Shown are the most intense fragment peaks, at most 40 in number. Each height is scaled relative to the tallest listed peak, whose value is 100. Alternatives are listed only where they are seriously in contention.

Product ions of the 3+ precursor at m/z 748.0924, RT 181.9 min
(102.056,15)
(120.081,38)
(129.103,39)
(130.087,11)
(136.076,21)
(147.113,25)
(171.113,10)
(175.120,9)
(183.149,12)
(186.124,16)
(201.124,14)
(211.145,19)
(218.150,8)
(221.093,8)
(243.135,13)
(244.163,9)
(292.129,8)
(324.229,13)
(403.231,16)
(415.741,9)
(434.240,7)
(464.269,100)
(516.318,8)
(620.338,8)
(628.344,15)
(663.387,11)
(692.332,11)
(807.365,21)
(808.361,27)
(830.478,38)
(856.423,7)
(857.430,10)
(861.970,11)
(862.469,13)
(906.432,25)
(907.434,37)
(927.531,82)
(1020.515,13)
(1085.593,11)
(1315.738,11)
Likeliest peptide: GKPLILEGTFTGTPPISVTWK
Conf.: 0.90
Mods: none
Formula: C106H168N24O29
Matched intensity: 62%
Bond coverage: 7 of 20
Precursor neutral mass: 2241.255 Da
Residues the ladder does not order: G1-K2, P3-T11, G12-T13, P15-I16, S17-V18, T19-W20
Marked peaks: 102.056: E immonium; 120.081: F immonium; 129.103: y1-H2O; 130.087: y1-NH3; 147.113: y1; 183.149: int. PL-CO; 186.124: b2; 201.124: int. IS; 211.145: int. PL; 243.135: int. LE; 324.229: int. PLI; 415.741: y7 2+; 434.240: y3; 464.269: y8 2+; 620.338: y5; 830.478: y7; 927.531: y8; 1085.593: y10; 1315.738: b13

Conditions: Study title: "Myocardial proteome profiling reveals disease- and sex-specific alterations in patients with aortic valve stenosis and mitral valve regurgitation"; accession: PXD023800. Origin (species): Homo sapiens. Recorded for this sample: run type: pooled QC; method: Q Exactive HF-X, label-free data-dependent acquisition, unfractionated. Peptides were produced with trypsin as the protease. Note that fragmentation was by HCD.